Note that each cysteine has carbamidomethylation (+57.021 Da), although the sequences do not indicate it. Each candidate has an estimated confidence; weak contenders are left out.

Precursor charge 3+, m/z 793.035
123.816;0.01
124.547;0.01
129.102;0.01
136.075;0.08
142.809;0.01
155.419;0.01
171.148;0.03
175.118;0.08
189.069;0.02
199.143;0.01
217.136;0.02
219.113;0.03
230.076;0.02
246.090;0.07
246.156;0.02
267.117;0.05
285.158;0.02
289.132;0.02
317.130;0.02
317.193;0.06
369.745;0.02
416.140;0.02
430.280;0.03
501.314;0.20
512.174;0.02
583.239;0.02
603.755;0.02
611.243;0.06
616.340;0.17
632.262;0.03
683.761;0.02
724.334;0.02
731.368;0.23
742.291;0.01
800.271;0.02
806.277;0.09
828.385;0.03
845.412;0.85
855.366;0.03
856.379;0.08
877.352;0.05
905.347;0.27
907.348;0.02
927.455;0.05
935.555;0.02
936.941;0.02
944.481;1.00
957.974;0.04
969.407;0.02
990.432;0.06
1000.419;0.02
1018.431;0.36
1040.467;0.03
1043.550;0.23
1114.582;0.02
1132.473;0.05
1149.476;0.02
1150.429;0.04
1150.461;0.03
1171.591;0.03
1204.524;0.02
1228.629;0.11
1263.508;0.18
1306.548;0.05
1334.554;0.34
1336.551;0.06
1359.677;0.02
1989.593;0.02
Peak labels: 175.12: y1; 246.16: y2; 317.19: y3; 430.28: y4; 501.31: y5; 616.34: y6; 731.37: y7; 845.41: y8; 944.48: y9; 1043.55: y10; 1114.58: y11; 1171.59: y12; 1228.63: y13; 1359.68: y14; 806.28: b7; 905.35: b8; 1018.43: b9; 1149.48: b10; 603.76: b11++; 1263.51: b12; 632.26: b12++; 1334.55: b13; 828.39: y8-NH3; 927.46: y9-NH3; 1000.42: b9-H2O; 267.12: a2; 877.35: a8; 990.43: a9; 1306.55: a13; 171.15: VV-CO internal; 189.07: MG internal; 199.14: VV internal; 230.08: ND internal; 246.09: MGG internal; 285.16: GGAV internal; 317.13: MGGA internal; 416.14: NDDA internal; 136.08: imm. Y
Top candidate: YMN[Deamidated]GHSDVIMGGAVVNDDALAAR (good, 90%)
Modified residues: deamidation on N3
Elemental formula: C99H157N29O35S2
Calculated monoisotopic mass: 2376.0838 Da
Matched intensity: 86%
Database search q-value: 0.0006
Source protein: cystathionine gamma-lyase (LOC113502164, A0A7E5WG34)
Position in protein: 208-230
Protein's organism: Trichoplusia ni
Neutral mass: 2376.083 Da

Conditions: Species listed for the study: Spodoptera frugiperda and Trichoplusia ni. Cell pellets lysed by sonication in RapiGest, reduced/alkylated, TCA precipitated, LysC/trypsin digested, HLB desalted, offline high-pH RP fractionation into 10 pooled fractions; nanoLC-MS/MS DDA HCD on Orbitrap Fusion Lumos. Sample conditions: strain: High Five; material: cells; extract: tryptic peptides, high pH reversed-phase prefractionated; method: MaxQuant Andromeda peak list, HCD FTMS. Protease: trypsin. Where isotope peaks gave a fragment's charge, it was converted to its singly charged m/z.